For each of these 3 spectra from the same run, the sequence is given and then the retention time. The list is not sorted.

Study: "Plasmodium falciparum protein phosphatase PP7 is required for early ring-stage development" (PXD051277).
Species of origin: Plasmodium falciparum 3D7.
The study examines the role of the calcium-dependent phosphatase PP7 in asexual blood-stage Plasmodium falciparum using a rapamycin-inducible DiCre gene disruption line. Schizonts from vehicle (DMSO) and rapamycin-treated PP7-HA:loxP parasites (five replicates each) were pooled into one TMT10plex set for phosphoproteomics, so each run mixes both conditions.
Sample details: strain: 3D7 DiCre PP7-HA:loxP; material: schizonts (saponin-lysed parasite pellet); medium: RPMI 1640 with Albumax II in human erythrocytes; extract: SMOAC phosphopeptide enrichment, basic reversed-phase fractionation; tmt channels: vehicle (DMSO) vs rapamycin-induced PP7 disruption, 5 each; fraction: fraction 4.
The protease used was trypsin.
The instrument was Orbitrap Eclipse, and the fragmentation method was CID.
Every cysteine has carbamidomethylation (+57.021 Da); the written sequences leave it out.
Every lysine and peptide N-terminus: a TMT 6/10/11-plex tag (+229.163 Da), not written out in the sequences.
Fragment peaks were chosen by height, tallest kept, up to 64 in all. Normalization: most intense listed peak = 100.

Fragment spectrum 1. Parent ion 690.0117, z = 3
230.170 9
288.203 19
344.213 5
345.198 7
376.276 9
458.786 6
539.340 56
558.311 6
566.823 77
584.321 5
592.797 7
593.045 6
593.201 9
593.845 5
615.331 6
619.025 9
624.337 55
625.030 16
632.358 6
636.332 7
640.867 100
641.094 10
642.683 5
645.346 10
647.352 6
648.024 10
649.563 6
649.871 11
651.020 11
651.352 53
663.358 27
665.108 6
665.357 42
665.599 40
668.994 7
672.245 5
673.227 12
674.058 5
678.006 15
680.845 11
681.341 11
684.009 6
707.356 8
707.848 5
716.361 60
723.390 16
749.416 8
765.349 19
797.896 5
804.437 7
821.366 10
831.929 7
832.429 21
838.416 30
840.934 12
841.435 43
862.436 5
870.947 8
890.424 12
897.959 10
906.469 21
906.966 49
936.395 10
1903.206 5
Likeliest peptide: NSQKTDDS(ph)DYK (very strong)
Peak identities:
230.170	whole tag
344.213	b(1)
376.276	y(1)
458.786	b(4)^2+
539.340	y(2)
558.311	b(6)-NH3^2+
566.823	b(6)^2+
615.331	b(7)-H2O^2+
624.337	b(7)^2+
684.009	precursor-H2O^3+
716.361	b(9)-H3PO4^2+
723.390	y(4)-H3PO4
765.349	b(9)^2+
797.896	b(10)-H3PO4^2+
821.366	y(4)
838.416	y(5)-H3PO4
936.395	y(5)
tR = 39.1 min

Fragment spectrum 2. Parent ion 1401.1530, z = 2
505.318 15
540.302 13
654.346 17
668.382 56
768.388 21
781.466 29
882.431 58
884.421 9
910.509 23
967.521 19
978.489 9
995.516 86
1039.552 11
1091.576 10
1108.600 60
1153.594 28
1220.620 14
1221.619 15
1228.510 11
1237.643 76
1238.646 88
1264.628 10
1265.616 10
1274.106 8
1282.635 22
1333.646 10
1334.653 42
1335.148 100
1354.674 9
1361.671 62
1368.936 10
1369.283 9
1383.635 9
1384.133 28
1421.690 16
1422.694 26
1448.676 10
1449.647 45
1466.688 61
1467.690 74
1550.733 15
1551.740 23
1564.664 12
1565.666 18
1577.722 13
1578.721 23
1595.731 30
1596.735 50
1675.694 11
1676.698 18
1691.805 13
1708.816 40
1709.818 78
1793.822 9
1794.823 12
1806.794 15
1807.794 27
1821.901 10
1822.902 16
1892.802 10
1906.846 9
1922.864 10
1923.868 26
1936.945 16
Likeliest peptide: YFNNNILEDS(ph)ENEEIYEK (very strong)
Peak identities:
505.318	y(2)
540.302	b(2)
654.346	b(3)
668.382	y(3)
768.388	b(4)
781.466	y(4)
882.431	b(5)
910.509	y(5)
967.521	a(6)
978.489	b(6)-NH3
995.516	b(6)
1039.552	y(6)
1091.576	b(7)-NH3
1108.600	b(7)
1153.594	y(7)
1220.620	b(8)-NH3
1221.619	b(8)-NH3 M+1
1237.643	b(8)
1238.646	b(8) M+1
1264.628	y(8)-H2O
1265.616	y(8)-NH3
1282.635	y(8)
1334.653	b(9)-H2O
1421.690	b(10)-H3PO4
1422.694	b(10)-H3PO4 M+1
1449.647	y(9)
1466.688	y(10)-H3PO4
1467.690	y(10)-H3PO4 M+1
1550.733	b(11)-H3PO4
1551.740	b(11)-H3PO4 M+1
1564.664	y(10)
1565.666	y(10) M+1
1595.731	y(11)-H3PO4
1596.735	y(11)-H3PO4 M+1
1675.694	y(11)-H2O
1676.698	y(11)-H2O M+1
1708.816	y(12)-H3PO4
1709.818	y(12)-H3PO4 M+1
1793.822	b(13)-H3PO4
1794.823	b(13)-H3PO4 M+1
1806.794	y(12)
1807.794	y(12) M+1
1821.901	y(13)-H3PO4
1822.902	y(13)-H3PO4 M+1
1922.864	b(14)-H3PO4
tR = 121.8 min

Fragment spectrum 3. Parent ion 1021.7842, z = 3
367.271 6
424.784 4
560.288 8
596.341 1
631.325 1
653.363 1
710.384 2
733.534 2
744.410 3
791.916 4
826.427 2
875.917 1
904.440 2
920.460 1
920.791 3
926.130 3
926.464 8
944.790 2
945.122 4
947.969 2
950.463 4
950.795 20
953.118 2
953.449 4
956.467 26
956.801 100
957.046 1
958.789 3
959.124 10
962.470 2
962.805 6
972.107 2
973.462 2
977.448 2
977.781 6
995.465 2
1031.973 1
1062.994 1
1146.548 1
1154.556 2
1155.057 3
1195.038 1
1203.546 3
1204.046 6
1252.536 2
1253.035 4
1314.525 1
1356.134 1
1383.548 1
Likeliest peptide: TNDAICS(ph)NES(ph)YNNNNDDKK (very strong)
Peak identities:
367.271	y(2)^2+
424.784	y(3)^2+
560.288	b(3)
596.341	y(6)^2+
631.325	b(4)
653.363	y(7)^2+
710.384	y(8)^2+
733.534	y(2)
744.410	b(5)
791.916	y(9)^2+
826.427	y(10)-H3PO4^2+
904.440	b(6)
947.969	y(12)-H3PO4^2+
973.462	b(7)-H3PO4
1203.546	y(16)-H3PO4^2+
1204.046	y(16)-H3PO4^2+ M+1
1252.536	y(16)^2+
1253.035	y(16)^2+ M+1
1314.525	b(9)
1383.548	b(10)-H3PO4
tR = 55.5 min